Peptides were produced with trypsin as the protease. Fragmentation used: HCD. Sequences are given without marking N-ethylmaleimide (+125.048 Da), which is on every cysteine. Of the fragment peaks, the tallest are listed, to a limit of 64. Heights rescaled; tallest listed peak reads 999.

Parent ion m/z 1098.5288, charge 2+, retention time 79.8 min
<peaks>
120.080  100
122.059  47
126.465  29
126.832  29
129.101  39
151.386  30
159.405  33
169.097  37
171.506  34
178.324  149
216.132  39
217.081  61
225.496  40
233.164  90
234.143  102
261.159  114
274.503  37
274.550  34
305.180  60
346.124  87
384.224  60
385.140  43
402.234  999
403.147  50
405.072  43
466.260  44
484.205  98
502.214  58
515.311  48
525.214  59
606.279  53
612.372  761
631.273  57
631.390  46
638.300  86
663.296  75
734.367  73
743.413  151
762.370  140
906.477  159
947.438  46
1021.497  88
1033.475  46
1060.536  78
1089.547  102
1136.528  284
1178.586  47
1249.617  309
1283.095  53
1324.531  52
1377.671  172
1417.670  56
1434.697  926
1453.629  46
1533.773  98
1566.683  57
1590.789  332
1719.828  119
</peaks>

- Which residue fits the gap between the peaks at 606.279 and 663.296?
  Gap 57.017: glycine (G), residue mass 57.021.

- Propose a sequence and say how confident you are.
  FLSEEGVGQIDDYMPLPASK
Confidence: very strong, 99%

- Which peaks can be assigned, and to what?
  Imm-F 120.080
y1-H2O 129.101
internal PA 169.097
y2-H2O 216.132
internal SE 217.081
a2 233.164
y2 234.143
b2 261.159
y3 305.180
internal SEE 346.124
y4-H2O 384.224
y4 402.234
internal SEEG 403.147
y5 515.311
b5 606.279
y6 612.372
b6 663.296
y7 743.413
b7 762.370
y8 906.477
b9 947.438
y9 1021.497
b10 1060.536
y10 1136.528
y11 1249.617
y12 1377.671
y13-NH3 1417.670
y13 1434.697
b13 1453.629
y14 1533.773
b14-H2O 1566.683
y15 1590.789
y16 1719.828

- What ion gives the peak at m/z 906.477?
  m/z 906.477 is due to y8, that is, the last 8 residues (YMPLPASK), charge 1+.

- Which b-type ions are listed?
  b2, b5, b6, b7, b9, b10 and b13.